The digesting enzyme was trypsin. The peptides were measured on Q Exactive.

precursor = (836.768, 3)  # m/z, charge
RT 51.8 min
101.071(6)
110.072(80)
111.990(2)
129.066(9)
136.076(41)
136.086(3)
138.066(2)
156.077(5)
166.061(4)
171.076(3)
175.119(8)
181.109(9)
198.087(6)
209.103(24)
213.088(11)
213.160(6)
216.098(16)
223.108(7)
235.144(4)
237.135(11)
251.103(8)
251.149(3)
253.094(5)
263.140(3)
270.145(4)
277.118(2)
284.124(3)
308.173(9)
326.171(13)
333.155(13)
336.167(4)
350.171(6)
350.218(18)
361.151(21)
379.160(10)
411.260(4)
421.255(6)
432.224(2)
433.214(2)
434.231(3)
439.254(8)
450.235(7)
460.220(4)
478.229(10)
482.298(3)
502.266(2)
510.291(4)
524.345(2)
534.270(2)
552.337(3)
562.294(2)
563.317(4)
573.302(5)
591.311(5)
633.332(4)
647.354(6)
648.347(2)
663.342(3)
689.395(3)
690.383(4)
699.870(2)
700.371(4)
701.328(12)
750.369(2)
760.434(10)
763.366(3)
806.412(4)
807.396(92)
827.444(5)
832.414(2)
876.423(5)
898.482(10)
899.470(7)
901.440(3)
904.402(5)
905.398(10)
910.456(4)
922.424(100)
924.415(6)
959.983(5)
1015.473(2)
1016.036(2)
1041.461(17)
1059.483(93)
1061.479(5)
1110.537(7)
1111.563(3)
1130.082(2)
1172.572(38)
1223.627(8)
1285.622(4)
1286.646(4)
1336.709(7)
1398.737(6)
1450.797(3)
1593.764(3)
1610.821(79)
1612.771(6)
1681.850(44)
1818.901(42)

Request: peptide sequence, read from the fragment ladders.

Neutral precursor mass: 2507.282 Da, from m/z 836.768 at charge 3+.

With water plus a proton (19.018) as the starting point, the y ladder from the C-terminus reads:
y1 175.119: +156.101 = R
y? 434.231: +259.112 = possibly C(+57.02) + V, or M + Q
y? 562.294: +128.063 = Q
y? 663.342: +101.048 = T
y? 750.369: +87.027 = S
y? 807.396: +57.027 = G
y? 922.424: +115.028 = possibly D
y? 1059.483: +137.059 = H
y? 1172.572: +113.089 = L/I
y? 1398.737: +226.165 = possibly L/I + L/I
y? 1610.821: +212.084 = possibly D + P
y? 1681.850: +71.029 = A
y? 1818.901: +137.051 = H
From the last y ion up to MH+: 689.39 = unidentified residues

From the N-terminus, the b series, with one proton (1.007) as its origin:
b? 129.066: +128.059 = possibly Q, or A + G
b? 216.098: +87.032 = S
b? 379.160: +163.062 = Y
b? 478.229: +99.069 = V
b? 591.311: +113.082 = L/I
b? 690.383: +99.072 = V
b? 827.444: +137.061 = H
b? 898.482: +71.038 = A
b? 1223.627: +325.145 = unidentified residues
b? 1336.709: +113.082 = L/I

Joining the ladders at b 1223.627 and y 1398.737: 113.07 = L/I

That gives [128.059]SYVLVHA[212.084]LLLH[115.028]GSTQ[259.112]R; these steps do not settle the rest. Leu and Ile weigh the same, so both are written L.

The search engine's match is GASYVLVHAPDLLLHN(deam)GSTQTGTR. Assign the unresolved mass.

128.059: GA, 128.059 by calculation
212.084: PD, 212.080 by calculation
115.028: N(deam), 115.027 by calculation
259.112: TGT, 259.117 by calculation
Peptide mass: 2507.277 Da (calculated).

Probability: 0.99
Marked peaks:
a_2: 101.071
imm(H): 110.072
b_2: 129.066
imm(Y): 136.076
y_1: 175.119
internal HA-CO: 181.109
b_3-H2O: 198.087
internal HA: 209.103
internal PD: 213.088
internal VL: 213.160
b_3: 216.098
internal SY-CO: 223.108
internal YV-CO: 235.144
internal VH: 237.135
internal SY: 251.103
internal LH: 251.149
internal HN(deam): 253.094
internal YV: 263.140
internal APD: 284.124
internal VHA: 308.173
internal PDL: 326.171
internal SYV: 350.171
internal LVH: 350.218
b_4-H2O: 361.151
b_4: 379.160
internal LVHA: 421.255
y_4: 434.231
internal PDLL: 439.254
a_5: 450.235
b_5-H2O: 460.220
b_5: 478.229
internal PDLLL: 552.337
y_5: 562.294
a_6: 563.317
b_6-H2O: 573.302
b_6: 591.311
y_6: 663.342
internal PDLLLH: 689.395
b_7: 690.383
y_13 2+: 699.870
y_7: 750.369
y_8: 807.396
b_8: 827.444
y_16-H2O 2+: 832.414
b_9: 898.482
y_17-NH3 2+: 901.440
y_9-H2O: 904.402
y_9-NH3: 905.398
y_9: 922.424
y_19 2+: 1016.036
y_10-H2O: 1041.461
y_10: 1059.483
y_11: 1172.572
b_12: 1223.627
b_13: 1336.709
y_13: 1398.737
y_15-NH3: 1593.764
y_15: 1610.821
y_16: 1681.850
y_17: 1818.901